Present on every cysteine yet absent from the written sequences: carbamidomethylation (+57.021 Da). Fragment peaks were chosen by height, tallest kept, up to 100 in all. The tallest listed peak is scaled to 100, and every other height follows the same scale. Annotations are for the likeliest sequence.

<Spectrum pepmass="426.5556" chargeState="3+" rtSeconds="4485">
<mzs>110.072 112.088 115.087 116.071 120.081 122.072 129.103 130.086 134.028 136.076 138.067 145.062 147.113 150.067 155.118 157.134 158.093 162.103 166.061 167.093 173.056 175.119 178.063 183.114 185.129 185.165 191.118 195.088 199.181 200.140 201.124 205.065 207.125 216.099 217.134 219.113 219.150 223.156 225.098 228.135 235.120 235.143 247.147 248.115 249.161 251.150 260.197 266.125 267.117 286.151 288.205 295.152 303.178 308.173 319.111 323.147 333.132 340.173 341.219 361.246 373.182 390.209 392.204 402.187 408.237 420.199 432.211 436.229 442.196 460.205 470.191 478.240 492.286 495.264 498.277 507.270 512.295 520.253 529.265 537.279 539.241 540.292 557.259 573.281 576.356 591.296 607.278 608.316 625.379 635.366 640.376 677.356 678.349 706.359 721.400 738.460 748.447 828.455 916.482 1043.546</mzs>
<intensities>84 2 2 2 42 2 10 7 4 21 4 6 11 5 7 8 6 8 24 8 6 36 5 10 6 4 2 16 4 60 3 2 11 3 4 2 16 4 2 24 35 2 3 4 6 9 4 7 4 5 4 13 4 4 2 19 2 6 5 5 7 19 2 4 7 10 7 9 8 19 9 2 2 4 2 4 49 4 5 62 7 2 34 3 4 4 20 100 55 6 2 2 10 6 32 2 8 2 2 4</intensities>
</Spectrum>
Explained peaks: y(1)+ +R 175.119, y(2)+ +Q 303.178, y(3)+ +S 390.209, y(4)+ +F 537.279, y(5)+ +A 608.316, y(6)+ +L 721.400, y(10)+ 1043.546, b(2)+ +PH 235.120, b(5)+ +GAG 420.199, b(6)+ +H 557.259, y(1)-NH3+ 158.093, y(2)-NH3+ 286.151, y(3)-NH3+ 373.182, y(4)-NH3+ 520.253, y(5)-NH3+ 591.296, b(5)-H2O+ 402.187, a(2)+ 207.125, a(5)+ 392.204, a(6)+ 529.265, int. LA-CO 157.134, int. HG-CO 167.093, int. LA 185.129, int. AF-CO 191.118, int. HG 195.088, int. SQ 216.099, int. AF 219.113, int. HL-CO 223.156, int. HL 251.150, int. HGA 266.125, int. GHL 308.173, int. HGAG 323.147, imm H 110.072, imm R-NH3 112.088, imm F 120.081
Sequences that fit:
1) PHGAGHLAFSQR (99%)
Precursor mass error: +1.9 ppm | Cleavages seen: 8 of 11 | Neutral mass: 1276.645 Da

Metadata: The sample comes from Homo sapiens. Recorded for this sample: strain: HEK293T; material: cells; method: Q Exactive, data-dependent MS/MS. Fragmentation type: HCD.